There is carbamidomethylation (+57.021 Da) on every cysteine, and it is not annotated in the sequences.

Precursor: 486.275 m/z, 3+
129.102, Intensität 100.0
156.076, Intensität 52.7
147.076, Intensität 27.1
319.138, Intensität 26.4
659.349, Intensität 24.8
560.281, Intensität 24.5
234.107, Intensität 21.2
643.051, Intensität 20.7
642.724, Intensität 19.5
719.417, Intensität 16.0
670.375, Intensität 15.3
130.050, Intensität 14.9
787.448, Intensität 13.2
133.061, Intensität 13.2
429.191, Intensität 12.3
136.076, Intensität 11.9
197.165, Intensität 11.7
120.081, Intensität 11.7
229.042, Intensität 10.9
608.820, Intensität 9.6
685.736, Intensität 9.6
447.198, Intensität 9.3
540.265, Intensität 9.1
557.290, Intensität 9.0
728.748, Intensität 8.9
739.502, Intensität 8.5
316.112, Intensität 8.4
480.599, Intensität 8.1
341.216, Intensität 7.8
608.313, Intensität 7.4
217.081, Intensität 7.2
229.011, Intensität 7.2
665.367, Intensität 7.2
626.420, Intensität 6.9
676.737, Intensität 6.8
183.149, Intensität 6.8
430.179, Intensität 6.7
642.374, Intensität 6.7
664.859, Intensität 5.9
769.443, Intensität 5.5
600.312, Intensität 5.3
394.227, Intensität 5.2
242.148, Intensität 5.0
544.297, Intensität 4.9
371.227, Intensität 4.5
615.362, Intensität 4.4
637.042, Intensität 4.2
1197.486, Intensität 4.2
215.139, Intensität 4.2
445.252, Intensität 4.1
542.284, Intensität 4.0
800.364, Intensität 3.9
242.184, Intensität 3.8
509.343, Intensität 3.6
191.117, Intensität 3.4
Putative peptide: KIEDAIKVLQYH (high)
PTMs: none
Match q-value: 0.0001
Organism: Homo sapiens
Order not shown by the fragments: D4-A5
Fragment ions:
y1	156.08
y2	319.14
y5	659.35
y4	560.28
b6	670.38
y6	787.45
immonium Y	136.08
y10^2 iso1	608.82
y3	447.20
b5-17	540.27
b5	557.29
internal-EDA	316.11
precursor-17^3	480.60
internal-VLQ	341.22
y10^2	608.31
y11^2 iso1	665.37
y3-17	430.18
b11-18^2	642.37
y11^2	664.86
y6^2	394.23
b3	371.23
b2	242.18

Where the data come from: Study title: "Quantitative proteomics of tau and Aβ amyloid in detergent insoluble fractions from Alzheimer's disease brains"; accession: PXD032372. Sample origin: Homo sapiens. Recorded for this sample: material: frontal cortex; clinical group: Alzheimer's disease. Digestion was done with Lys-N. The mass spectrometer used was Orbitrap Eclipse, with HCD as the fragmentation method.